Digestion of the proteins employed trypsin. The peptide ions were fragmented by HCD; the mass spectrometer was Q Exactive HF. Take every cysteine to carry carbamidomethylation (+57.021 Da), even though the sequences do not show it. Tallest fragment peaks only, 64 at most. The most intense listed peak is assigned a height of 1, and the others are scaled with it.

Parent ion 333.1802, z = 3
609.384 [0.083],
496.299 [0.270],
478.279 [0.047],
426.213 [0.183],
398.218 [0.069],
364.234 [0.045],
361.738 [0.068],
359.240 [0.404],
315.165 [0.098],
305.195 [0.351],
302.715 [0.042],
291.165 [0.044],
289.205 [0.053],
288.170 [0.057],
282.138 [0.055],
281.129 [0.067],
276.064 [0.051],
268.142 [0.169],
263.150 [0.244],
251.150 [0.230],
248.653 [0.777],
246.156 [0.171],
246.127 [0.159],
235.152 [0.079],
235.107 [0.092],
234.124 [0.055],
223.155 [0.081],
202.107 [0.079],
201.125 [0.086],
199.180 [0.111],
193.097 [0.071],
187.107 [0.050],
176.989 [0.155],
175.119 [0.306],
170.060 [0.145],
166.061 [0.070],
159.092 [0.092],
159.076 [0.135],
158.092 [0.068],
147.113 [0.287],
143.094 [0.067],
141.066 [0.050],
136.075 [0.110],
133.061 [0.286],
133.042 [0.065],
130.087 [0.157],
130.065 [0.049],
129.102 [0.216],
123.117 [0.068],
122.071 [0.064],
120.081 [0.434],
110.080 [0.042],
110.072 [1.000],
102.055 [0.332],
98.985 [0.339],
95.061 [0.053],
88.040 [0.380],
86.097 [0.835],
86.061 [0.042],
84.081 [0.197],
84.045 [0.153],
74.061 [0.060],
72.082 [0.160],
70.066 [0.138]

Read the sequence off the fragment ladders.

The 3+ precursor ion, m/z 333.1802, has neutral mass 996.519 Da.

y fragments, read from the C-terminus, starting with one water and one proton (19.018):
y1 175.119: +156.101 = R
y2 246.156: +71.037 = A
y3 359.240: +113.084 = L/I
y4 496.299: +137.059 = H
y5 609.384: +113.085 = L/I
Last y ion to whole peptide (MH+): 388.14 = an unread stretch

So far the sequence reads {388.14}LHLAR, with masses in place of the unread parts. I and L are not distinguished.

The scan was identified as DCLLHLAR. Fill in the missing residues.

DC(+57.02)L weighs 388.142, for the gap of 388.14.
The peptide's calculated mass is 996.517 Da.

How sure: confident, 99%
Fragment matches:
ion	m/z
immonium H	110.072
immonium L/I	86.097
y4++	248.653
y3	359.240
a1	88.040
y5++	305.195
y1	175.119
y4	496.299
internal LH	251.150
y2	246.156
y5	609.384
internal LH-CO	223.155
y6++	361.738
y1-NH3	158.092
immonium C(cam)	133.042
b2	276.064
internal LLH	364.234